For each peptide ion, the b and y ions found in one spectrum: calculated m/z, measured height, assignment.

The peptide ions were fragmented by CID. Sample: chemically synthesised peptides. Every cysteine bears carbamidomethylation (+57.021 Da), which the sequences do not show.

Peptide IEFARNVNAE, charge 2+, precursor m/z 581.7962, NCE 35
219.098 (16) = y2
243.134 (22) = b2
333.140 (14) = y3
351.680 (1) = y6²⁺
387.199 (15) = y7²⁺
390.202 (8) = b3
415.730 (6) = b7²⁺
432.209 (5) = y4
461.239 (24) = b4
472.751 (20) = b8²⁺
508.270 (100) = b9²⁺
525.254 (5) = y9²⁺
546.252 (9) = y5
617.341 (13) = b5
702.353 (13) = y6
731.383 (8) = b6
773.390 (19) = y7
830.452 (58) = b7
920.458 (62) = y8
944.495 (53) = b8
1015.532 (24) = b9
1049.501 (2) = y9

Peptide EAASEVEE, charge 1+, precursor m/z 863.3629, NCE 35
359.156 (3) = b4
376.171 (6) = y3
488.199 (25) = b5
505.214 (6) = y4
587.267 (85) = b6
592.246 (13) = y5
663.283 (16) = y6
716.310 (100) = b7
734.320 (2) = y7

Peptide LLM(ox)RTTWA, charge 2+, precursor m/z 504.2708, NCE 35
227.175 (12) = b2
276.134 (19) = y2
316.183 (5) = b5²⁺
366.707 (2) = b6²⁺
374.211 (4) = b3
377.182 (4) = y3
391.187 (3) = y6²⁺
447.729 (11) = y7²⁺
459.747 (100) = b7²⁺
478.230 (3) = y4
530.312 (5) = b4
631.360 (8) = b5
634.331 (9) = y5
732.407 (42) = b6
781.366 (42) = y6
894.450 (2) = y7
918.487 (3) = b7

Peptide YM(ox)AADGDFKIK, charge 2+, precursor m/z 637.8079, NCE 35
260.197 (4) = y2
311.106 (23) = b2
382.143 (15) = b3
388.292 (3) = y3
453.180 (7) = b4
482.759 (8) = y9²⁺
508.213 (1) = b9²⁺
535.360 (24) = y4
556.276 (21) = y10²⁺
564.755 (3) = b10²⁺
568.207 (21) = b5
625.229 (1) = b6
650.387 (3) = y5
707.409 (48) = y6
740.256 (9) = b7
822.436 (32) = y7
887.324 (5) = b8
893.473 (33) = y8
964.510 (100) = y9
1015.419 (5) = b9
1111.545 (3) = y10
1128.503 (13) = b10

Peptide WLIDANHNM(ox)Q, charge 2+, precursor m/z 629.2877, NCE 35
294.112 (10) = y2
300.171 (47) = b2
330.132 (2) = y5²⁺
408.155 (11) = y3
413.255 (14) = b3
423.164 (1) = y7²⁺
425.714 (2) = b7²⁺
479.706 (13) = y8²⁺
482.735 (11) = b8²⁺
528.282 (17) = b4
536.248 (7) = y9²⁺
545.214 (19) = y4
556.253 (56) = b9²⁺
599.319 (10) = b5
659.257 (18) = y5
713.362 (6) = b6
730.294 (24) = y6
845.321 (73) = y7
850.421 (13) = b7
958.405 (100) = y8
964.464 (17) = b8
1071.489 (4) = y9
1111.499 (37) = b9

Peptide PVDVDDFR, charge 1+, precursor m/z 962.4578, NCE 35
312.155 (2) = b3
322.187 (71) = y2
411.224 (2) = b4
437.214 (27) = y3
526.251 (8) = b5
552.241 (2) = y4
641.278 (5) = b6
651.310 (100) = y5
766.337 (9) = y6
788.346 (5) = b7
865.405 (2) = y7

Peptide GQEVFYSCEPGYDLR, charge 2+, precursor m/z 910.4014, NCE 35
288.203 (10) = y2
315.130 (5) = b3
403.230 (10) = y3
414.198 (6) = b4
425.209 (2) = y7²⁺
548.740 (2) = y9²⁺
561.267 (9) = b5
566.293 (4) = y4
623.315 (7) = y5
630.272 (3) = y10²⁺
703.806 (16) = y11²⁺
720.367 (100) = y6
724.330 (19) = b6
811.362 (13) = b7
817.861 (13) = y13²⁺
849.410 (26) = y7
881.891 (7) = y14²⁺
971.393 (8) = b8
1009.441 (27) = y8
1096.473 (53) = y9
1100.435 (42) = b9
1197.488 (4) = b10
1254.510 (3) = b11
1259.536 (46) = y10
1406.604 (45) = y11
1417.573 (13) = b12
1505.673 (6) = y12
1532.600 (7) = b13
1634.716 (2) = y13
1645.684 (5) = b14

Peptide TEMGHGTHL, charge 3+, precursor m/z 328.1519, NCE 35
132.102 (2) = y1
231.098 (23) = b2
278.613 (4) = b5²⁺
282.648 (7) = y5²⁺
311.159 (10) = y6²⁺
376.679 (100) = y7²⁺
426.177 (10) = b8²⁺
427.230 (5) = y4
441.200 (36) = y8²⁺
621.310 (1) = y6

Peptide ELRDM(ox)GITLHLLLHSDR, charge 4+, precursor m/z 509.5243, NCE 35
175.119 (5) = y1
257.635 (10) = b4²⁺
290.146 (3) = y2
314.164 (3) = y5²⁺
331.152 (14) = b5²⁺
368.549 (7) = y9³⁺
370.706 (3) = y6²⁺
377.178 (19) = y3
402.231 (42) = y10³⁺
416.205 (7) = b7²⁺
427.248 (15) = y7²⁺
439.926 (5) = y11³⁺
458.933 (7) = y12³⁺
466.729 (7) = b8²⁺
470.259 (3) = b12³⁺
495.778 (49) = y8²⁺
514.237 (7) = y4
546.287 (2) = y14³⁺
552.320 (17) = y9²⁺
553.640 (8) = b14³⁺
582.650 (5) = b15³⁺
591.800 (3) = b10²⁺
598.321 (10) = y15³⁺
602.844 (100) = y10²⁺
620.993 (5) = b16³⁺
627.321 (8) = y5
636.016 (7) = y16³⁺
648.342 (3) = b11²⁺
659.385 (10) = y11²⁺
661.297 (2) = b5
687.896 (10) = y12²⁺
704.884 (3) = b12²⁺
718.319 (5) = b6
740.405 (7) = y6
761.427 (5) = b13²⁺
831.403 (2) = b7
853.489 (3) = y7

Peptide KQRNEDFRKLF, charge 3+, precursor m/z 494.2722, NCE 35
166.086 (8) = y1
264.156 (2) = b4²⁺
279.170 (2) = y2
282.187 (1) = y4²⁺
355.721 (100) = y5²⁺
386.191 (6) = b6²⁺
407.265 (2) = y3
413.262 (7) = b3
477.756 (4) = y7²⁺
527.305 (3) = b4
537.776 (1) = b8²⁺
563.366 (6) = y4
601.823 (4) = b9²⁺
612.828 (5) = y9²⁺
656.347 (3) = b5
658.365 (14) = b10²⁺
676.857 (17) = y10²⁺
710.435 (8) = y5
771.374 (32) = b6
825.462 (2) = y6

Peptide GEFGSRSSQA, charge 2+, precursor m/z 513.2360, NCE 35
187.071 (6) = b2
218.114 (3) = y2
305.146 (2) = y3
317.651 (2) = b6²⁺
334.140 (7) = b3
361.167 (2) = b7²⁺
391.161 (6) = b4
392.178 (4) = y4
404.683 (8) = b8²⁺
420.204 (65) = y8²⁺
468.712 (100) = b9²⁺
478.193 (24) = b5
484.725 (9) = y9²⁺
548.279 (4) = y5
634.294 (8) = b6
635.311 (8) = y6
692.332 (14) = y7
721.326 (5) = b7
808.358 (6) = b8
839.401 (8) = y8
936.417 (3) = b9